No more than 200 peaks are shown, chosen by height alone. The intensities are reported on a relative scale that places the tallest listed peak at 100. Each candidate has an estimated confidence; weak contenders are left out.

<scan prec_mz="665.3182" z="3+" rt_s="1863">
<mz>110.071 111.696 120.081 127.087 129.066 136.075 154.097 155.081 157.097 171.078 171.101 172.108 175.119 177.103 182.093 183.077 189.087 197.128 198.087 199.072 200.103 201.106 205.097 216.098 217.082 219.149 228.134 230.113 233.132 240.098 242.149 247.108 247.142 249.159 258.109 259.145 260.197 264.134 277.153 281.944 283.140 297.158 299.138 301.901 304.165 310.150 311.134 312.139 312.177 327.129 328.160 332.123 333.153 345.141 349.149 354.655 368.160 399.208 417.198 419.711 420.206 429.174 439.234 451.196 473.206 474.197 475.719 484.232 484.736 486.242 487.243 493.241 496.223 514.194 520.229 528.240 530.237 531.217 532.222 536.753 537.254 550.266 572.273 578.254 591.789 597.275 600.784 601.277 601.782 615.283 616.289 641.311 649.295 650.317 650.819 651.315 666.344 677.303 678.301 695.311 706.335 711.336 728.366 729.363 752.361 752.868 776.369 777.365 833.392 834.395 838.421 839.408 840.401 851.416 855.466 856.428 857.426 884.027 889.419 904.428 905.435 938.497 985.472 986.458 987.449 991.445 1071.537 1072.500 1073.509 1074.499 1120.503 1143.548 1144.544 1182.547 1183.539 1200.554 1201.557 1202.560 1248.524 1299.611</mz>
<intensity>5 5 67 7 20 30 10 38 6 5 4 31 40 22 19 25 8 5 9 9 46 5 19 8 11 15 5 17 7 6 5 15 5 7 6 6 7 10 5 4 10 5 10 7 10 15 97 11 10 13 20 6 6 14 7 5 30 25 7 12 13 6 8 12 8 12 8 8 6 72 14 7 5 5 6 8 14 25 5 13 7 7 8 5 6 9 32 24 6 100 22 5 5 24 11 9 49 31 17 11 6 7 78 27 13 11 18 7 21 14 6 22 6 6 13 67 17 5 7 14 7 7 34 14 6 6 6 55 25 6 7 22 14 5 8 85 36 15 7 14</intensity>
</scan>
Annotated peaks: y1 +R (175.119); y2 +H (312.177); y3 +S (399.208); y4 +S (486.242); y5 +E (615.283); y6 +L (728.366); y7 +Q (856.428); y8 +E (985.472); y8++ (493.241); y9 +S (1072.500); y9++ (536.753); y10 +A (1143.548); y10++ (572.273); y11 +G (1200.554); y11++ (600.784); y12 +V (1299.611); y12++ (650.317); y14++ +GF (752.361); b2 +QA (200.103); b3 +Q (328.160); b6 +YGF (695.311); y5-H2O (597.275); y5-H2O++ (299.138); y6-NH3 (711.336); y7-H2O (838.421); y7-NH3 (839.408); y7-H2O++ (419.711); y7-NH3++ (420.206); y8-H2O++ (484.232); y9-NH3++ (528.240); y11-H2O (1182.547); y11-NH3 (1183.539); y12-H2O++ (641.311); y16-NH3++ (889.419); b2-H2O (182.093); b2-NH3 (183.077); b3-H2O (310.150); b3-NH3 (311.134); b4-NH3 (474.197); b5-H2O (530.237); b5-NH3 (531.217); b6-H2O (677.303); b7-H2O (776.369); b8-H2O (833.392); b9-H2O (904.428); b11-H2O (1120.503); a2 (172.108); internal-GA (129.066); internal-VG (157.097); internal-GF-CO (177.103); internal-SE-CO (189.087); internal-GAS-H2O (198.087); internal-SE-H2O (199.072); internal-GF (205.097); internal-GAS (216.098); internal-SE (217.082); internal-FV-CO (219.149); internal-VGA (228.134); internal-EQ-CO (230.113); internal-EQ-H2O (240.098); internal-QL (242.149); internal-FV (247.142); internal-EQ (258.109); internal-GFV (304.165); internal-SEQ-H2O (327.129); internal-SEQ (345.141); internal-QYG (349.149); internal-YGF (368.160); internal-LESS (417.198); imm H (110.071); imm F (120.081); imm Y (136.075); b2 isotope (201.106); b3-NH3 isotope (312.139); y8-H2O++ isotope (484.736); y4 isotope (487.243); b5-NH3 isotope (532.222); y9++ isotope (537.254); y5 isotope (616.289); y12++ isotope (650.819); y12++ 2nd isotope (651.315); b6-H2O isotope (678.301); y6 isotope (729.363); y14++ isotope (752.868); b7-H2O isotope (777.365); b8-H2O isotope (834.395); y7 isotope (857.426); b9-H2O isotope (905.435); y9 isotope (1073.509); y10 isotope (1144.544); y11 isotope (1201.557); y11 2nd isotope (1202.560)
Suggested sequence: QAQYGFVGASEQLESSHR (0.99)
Mods: none; Chemical formula: C85H128N26O30; Precursor mass error: +1.9 ppm; Bonds covered: 15 of 17; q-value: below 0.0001; Measured neutral mass: 1992.933 Da

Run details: Cleavage enzyme: trypsin. Note that the data were acquired on Q Exactive with HCD fragmentation.